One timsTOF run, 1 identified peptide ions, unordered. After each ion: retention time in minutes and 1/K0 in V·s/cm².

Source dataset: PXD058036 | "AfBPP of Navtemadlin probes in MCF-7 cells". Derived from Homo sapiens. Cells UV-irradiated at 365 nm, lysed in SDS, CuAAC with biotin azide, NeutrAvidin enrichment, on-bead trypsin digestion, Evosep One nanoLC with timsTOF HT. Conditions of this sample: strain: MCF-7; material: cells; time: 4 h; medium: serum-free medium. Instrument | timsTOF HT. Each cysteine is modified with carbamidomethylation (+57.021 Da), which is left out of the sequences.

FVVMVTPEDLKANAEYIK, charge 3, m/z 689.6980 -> 1/K0 0.944, RT 15.9 min